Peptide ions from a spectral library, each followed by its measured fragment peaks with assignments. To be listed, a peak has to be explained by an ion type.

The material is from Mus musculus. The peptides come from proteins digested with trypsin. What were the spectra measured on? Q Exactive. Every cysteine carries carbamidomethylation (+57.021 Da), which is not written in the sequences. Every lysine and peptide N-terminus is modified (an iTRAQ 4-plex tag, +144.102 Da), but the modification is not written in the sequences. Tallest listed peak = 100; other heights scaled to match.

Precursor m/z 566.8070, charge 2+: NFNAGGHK
110.071;19% H immonium
145.108;41% cleaved tag
231.157;13% a(1)
259.152;53% b(1)
262.118;4% internal FN
291.215;100% y(1)
378.224;10% a(2)
406.220;13% b(2)
428.274;49% y(2)
485.295;23% y(3)
492.268;9% a(3)
503.235;4% b(3)-NH3
520.264;34% b(3)
524.306;4% y(4)-H2O
542.317;54% y(4)
557.803;8% parent-H2O^2
558.297;15% parent-NH3^2
563.306;8% a(4)
591.301;20% b(4)
613.354;46% y(5)
648.323;12% b(5)
705.345;16% b(6)
710.371;9% y(6)-NH3
727.398;30% y(6)
814.408;9% a(7)
842.406;6% b(7)
874.466;34% y(7)
Match probability: 99%

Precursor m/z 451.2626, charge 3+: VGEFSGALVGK
120.081;23% F immonium
145.108;51% cleaved tag
216.182;3% a(1)
244.178;7% b(1)
291.215;100% y(1)
301.199;16% b(2)
348.236;100% y(2)
402.247;8% a(3)
430.242;31% b(3)
447.305;46% y(3)
549.316;7% a(4)
560.390;7% y(4)
577.310;14% b(4)
646.332;9% b(5)-H2O
664.343;9% b(5)
703.354;15% b(6)-H2O
721.365;45% b(6)
764.407;15% a(7)
792.402;36% b(7)
905.487;4% b(8)
Match probability: 90%

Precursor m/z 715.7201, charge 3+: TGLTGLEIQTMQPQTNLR
101.071;14% Q immonium
102.055;8% E immonium
104.053;7% M immonium
145.108;18% cleaved tag
158.092;5% y(1)-NH3
175.119;24% y(1)
197.129;7% internal LT-H2O
215.138;6% internal LT
226.118;11% internal QP
242.149;6% internal IQ
246.156;11% b(1)
385.218;6% y(3)-NH3
388.266;15% a(3)
402.246;7% y(3)
416.262;20% b(3)
499.299;7% b(4)-H2O
503.294;12% y(4)
517.310;10% b(4)
574.332;54% b(5)
631.353;9% y(5)
659.419;13% a(6)
687.417;42% b(6)
711.377;8% y(6)-NH3
728.405;100% y(6)
788.464;8% a(7)
816.459;99% b(7)
838.452;5% y(7)-H2O
839.437;9% y(7)-NH3
856.461;25% y(7)
929.541;15% b(8)
987.509;20% y(8)
1057.602;10% b(9)
1071.521;5% y(9)-NH3
1088.554;21% y(9)
1216.612;8% y(10)
Match probability: 99%

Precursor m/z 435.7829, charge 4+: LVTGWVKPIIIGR
112.087;2% R-NH3 immonium
145.108;21% cleaved tag
158.092;15% y(1)-NH3
159.092;19% W immonium
175.119;100% y(1)
183.149;10% internal PI-CO
211.144;7% internal PI
215.114;5% y(2)-NH3
230.198;3% a(1)
232.140;8% y(2)
258.193;9% b(1)
324.228;3% internal PII
328.196;3% y(3)-NH3
345.224;17% y(3)
357.261;6% b(2)
372.272;3% internal VK
440.299;6% b(3)-H2O
458.308;21% b(3)
470.825;9% y(7)^2
483.342;3% internal KPI
497.321;5% b(4)-H2O
515.331;14% b(4)
520.360;3% y(8)^2
536.841;9% b(7)^2
571.392;6% y(5)
668.445;19% y(6)
673.414;5% a(5)
701.412;4% b(5)
Match probability: 99%

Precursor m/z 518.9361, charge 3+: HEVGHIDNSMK
110.071;74% H immonium
145.108;19% cleaved tag
167.093;14% internal GH-CO
195.088;6% internal GH
282.168;9% b(1)
291.215;100% y(1)
294.156;5% internal VGH
352.683;24% b(5)^2
366.178;5% internal HID
411.211;19% b(2)
422.256;26% y(2)
423.199;9% internal EVGH
466.739;8% b(7)^2
482.286;4% a(3)
491.278;5% y(3)-H2O
494.754;3% y(7)^2
509.288;28% y(3)
510.281;20% b(3)
567.302;52% b(4)
606.306;9% y(4)-NH3
623.331;34% y(4)
676.365;18% a(5)
704.361;17% b(5)
720.347;5% y(5)-H2O
721.331;9% y(5)-NH3
738.359;45% y(5)
851.443;15% y(6)
1045.523;4% y(8)
1144.588;4% y(9)
Match probability: 99%

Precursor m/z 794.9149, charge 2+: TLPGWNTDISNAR
145.109;49% cleaved tag
155.081;8% internal PG
158.092;8% y(1)-NH3
159.092;33% W immonium
175.119;39% y(1)
183.149;7% internal LP-CO
211.143;6% internal LP
216.097;9% internal NT
218.161;53% a(1)
228.145;10% y(2)-H2O
246.156;87% b(1)
331.124;6% internal NTD
331.247;10% a(2)
341.162;13% internal PGW
343.172;8% y(3)-NH3
359.240;20% b(2)
447.230;14% y(4)
455.202;13% internal PGWN
542.307;6% y(5)-H2O
556.250;6% internal PGWNT
560.315;86% y(5)
671.277;23% internal PGWNTD
675.344;12% y(6)
681.382;12% b(5)-H2O
776.390;15% y(7)
873.406;10% y(8)-NH3
890.434;24% y(8)
1076.508;12% y(9)
1133.532;28% y(10)
1213.558;14% y(11)-NH3
1230.586;100% y(11)
1343.673;12% b(11)
Match probability: 99%